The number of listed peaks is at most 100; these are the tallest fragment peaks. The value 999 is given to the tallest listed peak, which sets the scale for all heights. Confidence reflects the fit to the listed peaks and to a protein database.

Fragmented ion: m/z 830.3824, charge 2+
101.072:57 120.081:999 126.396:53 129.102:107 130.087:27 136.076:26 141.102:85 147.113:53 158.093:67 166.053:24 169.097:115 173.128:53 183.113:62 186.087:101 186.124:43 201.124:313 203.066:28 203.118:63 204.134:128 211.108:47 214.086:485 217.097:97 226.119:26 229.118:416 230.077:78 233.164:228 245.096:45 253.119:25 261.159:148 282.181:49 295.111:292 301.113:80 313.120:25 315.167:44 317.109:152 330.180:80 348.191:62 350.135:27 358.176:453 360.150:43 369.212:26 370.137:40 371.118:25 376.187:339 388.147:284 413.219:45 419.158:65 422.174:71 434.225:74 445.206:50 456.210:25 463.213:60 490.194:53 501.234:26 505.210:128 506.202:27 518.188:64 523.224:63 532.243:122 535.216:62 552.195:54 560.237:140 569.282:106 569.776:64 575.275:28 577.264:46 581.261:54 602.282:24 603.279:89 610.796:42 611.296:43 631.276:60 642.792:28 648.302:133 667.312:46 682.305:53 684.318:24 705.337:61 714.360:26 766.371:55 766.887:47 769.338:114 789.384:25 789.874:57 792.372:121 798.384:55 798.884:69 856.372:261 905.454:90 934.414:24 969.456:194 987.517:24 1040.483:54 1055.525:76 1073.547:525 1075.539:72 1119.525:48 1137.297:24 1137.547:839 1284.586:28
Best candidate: EVFM[Oxidation]PALSSTM[Oxidation]TEGK
Estimated confidence: 99%
Modified residues: oxidation on M4 and oxidation on M11; Formula: C70H114N16O26S2; Theoretical neutral mass: 1658.7532 Da; Precursor mass error: -1.8 ppm; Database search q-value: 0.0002; From protein: Dihydrolipoamide acetyltransferase component of pyruvate dehydrogenase complex (D9Q98_007147, A0A9D4TJK7); Organism: Chlorella vulgaris; Measured neutral mass: 1658.750 Da; Order taken from the database: E1-V2, P5-A6, T12-E13
Explained peaks: y1 = 147.113; y2 = 204.134; y4 = 434.225; y5 = 581.261; y6 = 682.305; y7 = 769.338; y8 = 856.372; y9 = 969.456; y11 = 1137.547; y11(2+) = 569.282; y12 = 1284.586; y12(2+) = 642.792; b2 = 229.118; b3 = 376.187; b4 = 523.224; y1-18 = 129.102; y1-17 = 130.087; y2-18 = 186.124; y3-18 = 315.167; y7-64 = 705.337; y8-64 = 792.372; y9-64 = 905.454; y11-64 = 1073.547; y12-64(2+) = 610.796; b2-18 = 211.108; b3-18 = 358.176; b4-18 = 505.210; a2 = 201.124; a3 = 348.191; parent-64(2+) = 798.384; internal PA-28 = 141.102; internal PA = 169.097; internal M[Oxidation]P = 245.096; internal PAL = 282.181; internal FM[Oxidation] = 295.111; internal PALS = 369.212; F immonium = 120.081; y12-64(2+) isotope = 611.296; parent-64(2+) isotope = 798.884

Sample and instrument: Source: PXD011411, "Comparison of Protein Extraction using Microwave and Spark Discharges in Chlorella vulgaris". The sample was sourced from Chlorella vulgaris. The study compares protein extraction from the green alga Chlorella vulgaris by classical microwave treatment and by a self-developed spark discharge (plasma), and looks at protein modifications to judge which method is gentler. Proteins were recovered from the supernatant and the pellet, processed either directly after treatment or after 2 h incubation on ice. Pellets bead-homogenised in TRIS/NaCl/TCEP buffer with CHAPS rinse; acetone precipitation, TCEP reduction, iodoacetamide alkylation, trypsin digestion, C18 stage-tip desalting; nano-LC reversed-phase C18 245 min gradient on Q Exactive, DDA Top10 HCD, label-free. Sample conditions: material: whole cells; treatment: spark discharge; extract: pellet; time: directly processed. Protease: trypsin. Data were collected with HCD fragmentation on Q Exactive.